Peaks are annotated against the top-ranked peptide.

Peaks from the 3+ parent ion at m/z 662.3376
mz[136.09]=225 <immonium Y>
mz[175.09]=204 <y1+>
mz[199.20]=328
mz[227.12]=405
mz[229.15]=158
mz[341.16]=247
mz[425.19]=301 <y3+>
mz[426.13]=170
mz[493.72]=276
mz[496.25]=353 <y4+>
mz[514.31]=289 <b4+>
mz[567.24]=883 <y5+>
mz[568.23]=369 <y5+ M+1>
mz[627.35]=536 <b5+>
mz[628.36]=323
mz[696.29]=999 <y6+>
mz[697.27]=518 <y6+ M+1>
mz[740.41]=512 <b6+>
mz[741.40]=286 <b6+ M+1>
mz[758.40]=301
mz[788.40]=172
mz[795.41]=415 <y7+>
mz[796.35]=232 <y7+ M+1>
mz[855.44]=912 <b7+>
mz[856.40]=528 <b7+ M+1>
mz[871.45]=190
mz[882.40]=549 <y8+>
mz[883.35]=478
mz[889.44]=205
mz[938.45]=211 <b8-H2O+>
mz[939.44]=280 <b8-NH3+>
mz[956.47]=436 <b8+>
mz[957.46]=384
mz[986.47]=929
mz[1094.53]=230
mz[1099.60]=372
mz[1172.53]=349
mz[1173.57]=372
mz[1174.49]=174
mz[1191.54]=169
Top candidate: RLDELLDTFSVEAAYSR, 99%
Error: +0.4 ppm; Explained intensity: 59%; Cleavages seen: 12 of 16; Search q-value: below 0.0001; Protein's organism: Trichodesmium erythraeum; Neutral mass: 1983.991 Da; Order taken from the database: R1-E4, Y15-S16

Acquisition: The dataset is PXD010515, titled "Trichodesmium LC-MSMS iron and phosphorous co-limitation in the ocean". Organism(s): Trichodesmium erythraeum IMS101. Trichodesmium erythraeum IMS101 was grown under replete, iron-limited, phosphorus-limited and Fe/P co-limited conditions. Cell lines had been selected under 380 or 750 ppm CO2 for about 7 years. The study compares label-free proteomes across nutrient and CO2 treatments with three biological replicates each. Conditions of this sample: strain: IMS101. Digestion: trypsin. For these measurements the instrument was Orbitrap Fusion. Fragments were measured at unit resolution, so match them within 0.5 m/z.